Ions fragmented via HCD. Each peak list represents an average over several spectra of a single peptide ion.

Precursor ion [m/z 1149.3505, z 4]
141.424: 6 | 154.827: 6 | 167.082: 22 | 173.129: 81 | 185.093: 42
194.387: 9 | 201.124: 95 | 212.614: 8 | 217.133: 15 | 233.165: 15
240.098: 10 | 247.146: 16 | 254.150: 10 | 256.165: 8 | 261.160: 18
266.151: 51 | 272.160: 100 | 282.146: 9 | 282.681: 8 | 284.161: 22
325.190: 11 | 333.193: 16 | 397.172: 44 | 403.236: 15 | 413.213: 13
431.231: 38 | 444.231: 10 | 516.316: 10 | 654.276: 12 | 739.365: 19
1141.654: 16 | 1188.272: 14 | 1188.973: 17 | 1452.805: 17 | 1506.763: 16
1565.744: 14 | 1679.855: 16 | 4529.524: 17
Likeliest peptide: TVAAPSVFIFPPSDEQLKSGTASVVC[Carbamidomethyl]LLNNFYPREAKVQWK
Confidence: 0.60
Close rivals: another sequence or form - 0.40
Assignments: 167.082 -> int. PS-H2O | 173.129 -> a2 | 185.093 -> int. PS | 201.124 -> b2 | 233.165 -> int. FI-CO | 247.146 -> int. VF | 254.150 -> b3-H2O | 261.160 -> int. FI | 266.151 -> int. PSV-H2O | 272.160 -> b3 | 282.146 -> int. PPS | 284.161 -> int. PSV | 325.190 -> b4-H2O | 333.193 -> y2 | 397.172 -> int. PPSD | 431.231 -> int. PSVF | 654.276 -> int. PPSDEQ | 1141.654 -> y9 | 1506.763 -> b29-NH3(2+) | 1679.855 -> y13